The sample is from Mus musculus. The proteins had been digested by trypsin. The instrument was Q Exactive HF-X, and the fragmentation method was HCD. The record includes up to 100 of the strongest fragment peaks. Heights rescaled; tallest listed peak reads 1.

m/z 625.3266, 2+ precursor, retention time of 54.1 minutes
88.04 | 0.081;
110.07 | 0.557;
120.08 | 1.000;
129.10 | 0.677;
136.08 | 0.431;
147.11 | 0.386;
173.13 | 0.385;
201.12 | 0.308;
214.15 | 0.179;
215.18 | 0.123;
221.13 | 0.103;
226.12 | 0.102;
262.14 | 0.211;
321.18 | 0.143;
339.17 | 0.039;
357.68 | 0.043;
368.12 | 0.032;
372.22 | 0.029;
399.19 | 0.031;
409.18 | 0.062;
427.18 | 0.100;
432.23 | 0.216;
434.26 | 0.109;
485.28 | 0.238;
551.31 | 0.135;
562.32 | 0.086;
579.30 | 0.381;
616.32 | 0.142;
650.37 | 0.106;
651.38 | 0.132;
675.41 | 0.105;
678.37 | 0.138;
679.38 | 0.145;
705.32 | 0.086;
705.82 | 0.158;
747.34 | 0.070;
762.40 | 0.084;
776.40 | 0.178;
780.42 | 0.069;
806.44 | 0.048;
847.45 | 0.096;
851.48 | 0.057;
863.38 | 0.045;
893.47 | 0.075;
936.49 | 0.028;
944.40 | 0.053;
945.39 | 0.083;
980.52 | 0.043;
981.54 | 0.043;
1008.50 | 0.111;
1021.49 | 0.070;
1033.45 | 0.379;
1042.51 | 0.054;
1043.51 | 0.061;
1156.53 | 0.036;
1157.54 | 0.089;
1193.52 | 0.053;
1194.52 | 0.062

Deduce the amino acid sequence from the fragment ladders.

Precursor (2+) at m/z 625.3266: neutral mass 1248.639 Da.

Take water plus a proton (19.018) as the start and read the y series from the C-terminus:
y1 147.11: +128.09 = K
y3 321.18: +174.07 = a gap consistent with S + S
y4 434.26: +113.08 = L/I
y5 562.32: +128.06 = Q
y6 675.41: +113.09 = L/I
y7 806.44: +131.03 = M
y8 893.47: +87.03 = S
y9 1008.50: +115.03 = D
Difference between MH+ and the last y ion: 241.15 = perhaps L/I + Q (order unknown)

From these steps alone: [241.15]DSMLQL[174.07]K. Any L could be I.

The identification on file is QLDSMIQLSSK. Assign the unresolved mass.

Gap 241.15 -> QL (241.143)
Gap 174.07 -> SS (174.064)
Peptide mass: 1248.638 Da (calculated).

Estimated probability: 99%
Labelled peaks: immonium D (88.04); y1-H2O+ (129.10); y1+ (147.11); a2+ (214.15); y3+ (321.18); b3-H2O+ (339.17); b4-NH3+ (427.18); y4+ (434.26); y5+ (562.32); precursor-H2O++ (616.32); y6+ (675.41); y7+ (806.44); y8+ (893.47); y9+ (1008.50)